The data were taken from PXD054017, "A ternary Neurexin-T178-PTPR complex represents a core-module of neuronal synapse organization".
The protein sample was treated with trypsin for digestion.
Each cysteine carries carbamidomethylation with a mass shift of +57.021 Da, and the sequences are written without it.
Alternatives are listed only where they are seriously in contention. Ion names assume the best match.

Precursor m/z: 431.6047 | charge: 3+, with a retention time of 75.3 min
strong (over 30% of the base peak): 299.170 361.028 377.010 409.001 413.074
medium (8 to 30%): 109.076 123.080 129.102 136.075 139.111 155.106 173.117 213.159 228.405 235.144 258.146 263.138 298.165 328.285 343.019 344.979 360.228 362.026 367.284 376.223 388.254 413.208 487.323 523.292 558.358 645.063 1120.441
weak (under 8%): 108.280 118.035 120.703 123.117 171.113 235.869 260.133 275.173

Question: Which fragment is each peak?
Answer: 129.10 [y_1-H2O] | 136.08 [Y immonium] | 235.14 [a_2] | 258.15 [y_2-NH3] | 263.14 [b_2] | 275.17 [y_2] | 360.23 [VLF internal] | 376.22 [b_3] | 388.25 [y_3] | 487.32 [y_4] | 523.29 [b_4] | 558.36 [y_5]

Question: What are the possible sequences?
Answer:
  YVLFVLAVLQK: 99%

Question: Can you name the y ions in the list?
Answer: y2, y3, y4 and y5.

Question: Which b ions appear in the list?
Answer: b2, b3 and b4.

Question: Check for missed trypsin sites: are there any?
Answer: No, none.